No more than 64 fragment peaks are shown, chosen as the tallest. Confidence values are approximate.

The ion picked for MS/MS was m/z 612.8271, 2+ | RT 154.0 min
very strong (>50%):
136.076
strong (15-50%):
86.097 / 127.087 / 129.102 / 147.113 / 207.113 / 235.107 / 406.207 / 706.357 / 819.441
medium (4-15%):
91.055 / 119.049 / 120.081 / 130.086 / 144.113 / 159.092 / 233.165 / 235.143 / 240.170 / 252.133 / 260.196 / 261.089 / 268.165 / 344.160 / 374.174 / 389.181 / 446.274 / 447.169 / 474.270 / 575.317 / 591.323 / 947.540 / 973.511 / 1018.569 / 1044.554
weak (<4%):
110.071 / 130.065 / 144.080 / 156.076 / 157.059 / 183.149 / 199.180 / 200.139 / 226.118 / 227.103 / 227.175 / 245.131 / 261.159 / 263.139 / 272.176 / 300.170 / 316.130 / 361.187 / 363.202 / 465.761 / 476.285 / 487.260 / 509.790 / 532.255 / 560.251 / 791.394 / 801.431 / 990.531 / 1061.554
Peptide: (+43.01)-YAKLMEWLK
Confidence: near certain
PTMs: carbamylation on the N-terminus
Chemical formula: C58H89N13O14S
Theoretical neutral mass: 1223.6373 Da
Intensity explained: 62%
From protein: Exocyst complex component 1 (EXOC1, Q9NV70)
Residues: 388-396
Neutral mass: 1223.640 Da
Assigned peaks: 86.097: imm(L/I), 129.102: y1-H2O, 130.086: y1-NH3, 136.076: imm(Y), 147.113: y1, 159.092: imm(W), 200.139: int. AK, 245.131: int. LM, 260.196: y2, 261.089: int. ME, 272.176: int. WL-CO, 300.170: int. WL, 316.130: int. EW, 374.174: int. LME, 389.181: b3-NH3, 406.207: b3, 446.274: y3, 447.169: int. MEW, 465.761: y7-NH3++, 474.270: y7++, 509.790: y8++, 560.251: int. LMEW, 575.317: y4, 706.357: y5, 801.431: y6-H2O, 819.441: y6, 947.540: y7, 1018.569: y8

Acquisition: Sampled organism(s): Homo sapiens. Sample details: strain: LoVo. Digested with trypsin. Which fragmentation method? HCD.